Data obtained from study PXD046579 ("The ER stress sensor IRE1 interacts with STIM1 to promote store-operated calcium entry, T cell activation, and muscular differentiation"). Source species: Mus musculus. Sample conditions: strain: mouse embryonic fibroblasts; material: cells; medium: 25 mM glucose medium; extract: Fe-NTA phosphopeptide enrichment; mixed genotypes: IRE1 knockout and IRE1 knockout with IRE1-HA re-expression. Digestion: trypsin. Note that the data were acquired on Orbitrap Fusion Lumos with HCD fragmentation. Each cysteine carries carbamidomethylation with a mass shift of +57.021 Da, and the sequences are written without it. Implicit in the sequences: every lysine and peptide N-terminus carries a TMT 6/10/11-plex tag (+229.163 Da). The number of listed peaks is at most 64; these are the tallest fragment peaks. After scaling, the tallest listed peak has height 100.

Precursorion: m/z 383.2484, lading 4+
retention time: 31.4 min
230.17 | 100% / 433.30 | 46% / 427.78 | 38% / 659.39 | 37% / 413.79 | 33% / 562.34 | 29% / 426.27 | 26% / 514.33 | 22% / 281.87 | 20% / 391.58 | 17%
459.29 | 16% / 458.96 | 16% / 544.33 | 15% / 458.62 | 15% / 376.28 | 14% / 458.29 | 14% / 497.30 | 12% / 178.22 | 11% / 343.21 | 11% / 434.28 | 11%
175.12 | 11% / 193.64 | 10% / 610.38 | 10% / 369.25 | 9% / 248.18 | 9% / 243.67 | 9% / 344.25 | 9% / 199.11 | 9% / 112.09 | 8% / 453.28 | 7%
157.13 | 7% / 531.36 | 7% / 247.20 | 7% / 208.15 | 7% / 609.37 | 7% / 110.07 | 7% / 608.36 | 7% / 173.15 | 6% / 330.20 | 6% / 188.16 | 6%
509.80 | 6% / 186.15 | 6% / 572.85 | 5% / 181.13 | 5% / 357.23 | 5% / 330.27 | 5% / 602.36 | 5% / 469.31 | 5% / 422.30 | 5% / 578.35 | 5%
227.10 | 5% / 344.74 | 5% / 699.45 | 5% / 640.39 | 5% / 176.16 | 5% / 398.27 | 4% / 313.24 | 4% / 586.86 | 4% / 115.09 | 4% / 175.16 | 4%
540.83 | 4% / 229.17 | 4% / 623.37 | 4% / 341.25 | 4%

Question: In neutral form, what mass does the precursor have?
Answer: By the relation M = (m/z − 1.00728) × 4, M is 1528.964 Da.

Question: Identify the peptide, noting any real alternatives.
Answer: RGAKPEGK, probability 99%

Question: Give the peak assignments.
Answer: intact tag = 230.17, y2+ = 433.30, b4-NH3++ = 427.78, y4+ = 659.39, y3+ = 562.34, b2-NH3+ = 426.27, b3+ = 514.33, y3-H2O+ = 544.33, y1+ = 376.28, b3-NH3+ = 497.30, b1++ = 193.64, immonium R-NH3 = 112.09, y4++ = 330.20, y7++ = 572.85, b6-NH3++ = 540.83

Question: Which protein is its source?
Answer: Condensin complex subunit 1 (Ncapd2, Q8K2Z4), residues 1262 to 1269.